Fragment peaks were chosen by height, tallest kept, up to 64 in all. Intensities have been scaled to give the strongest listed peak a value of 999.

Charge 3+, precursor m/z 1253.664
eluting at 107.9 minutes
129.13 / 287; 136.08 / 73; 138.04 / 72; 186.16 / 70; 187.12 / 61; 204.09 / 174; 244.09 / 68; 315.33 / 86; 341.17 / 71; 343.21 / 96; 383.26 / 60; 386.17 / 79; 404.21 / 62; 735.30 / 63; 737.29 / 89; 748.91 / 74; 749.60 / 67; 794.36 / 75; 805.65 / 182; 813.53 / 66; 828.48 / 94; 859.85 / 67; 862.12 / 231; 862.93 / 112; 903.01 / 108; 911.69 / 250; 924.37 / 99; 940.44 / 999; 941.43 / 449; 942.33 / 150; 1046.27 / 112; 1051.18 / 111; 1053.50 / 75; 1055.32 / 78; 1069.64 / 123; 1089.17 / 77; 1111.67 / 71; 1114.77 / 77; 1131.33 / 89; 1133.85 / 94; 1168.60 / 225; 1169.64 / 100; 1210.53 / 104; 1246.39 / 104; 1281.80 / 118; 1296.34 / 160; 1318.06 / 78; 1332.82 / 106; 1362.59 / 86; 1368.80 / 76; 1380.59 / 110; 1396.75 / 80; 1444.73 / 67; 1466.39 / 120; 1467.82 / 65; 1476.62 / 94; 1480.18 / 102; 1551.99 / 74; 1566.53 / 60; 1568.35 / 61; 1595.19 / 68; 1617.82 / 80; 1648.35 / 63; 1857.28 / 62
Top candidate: KDVPPSINTTNIDTLLVATDLAGQIVEPPENVQEK, probability 0.50 or KDVPPSINTTNIDTLLVATDLAGQLVEPPENVQEK, probability 0.50
Leucine and isoleucine cannot be told apart here.
Precursor neutral mass: 3757.970 Da
Annotation for the first candidate:
129.13 → y(1)-18
244.09 → b(2)
315.33 → a(3)
343.21 → b(3)
386.17 → y(3)-18
404.21 → y(3)
737.29 → b(7)
748.91 → b(14)^2
805.65 → b(15)^2
862.12 → b(16)^2
911.69 → b(17)^2
940.44 → y(8)
941.43 → y(8) 13C
1046.27 → b(20)-18^2
1053.50 → b(10)
1055.32 → b(20)^2
1069.64 → y(9)
1111.67 → b(21)^2
1168.60 → y(10)
1169.64 → y(10) 13C
1281.80 → y(11)
1296.34 → b(25)^2
1568.35 → y(29)^2

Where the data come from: Biological source: Xenopus laevis. Conditions of this sample: material: egg extract; extract: biotinylated H3.3 N-terminal tail peptide pull-down, streptavidin beads. The sample was digested using trypsin. The spectra come from Orbitrap Fusion, and fragmentation was by HCD. Fragment tolerance: 0.5 m/z.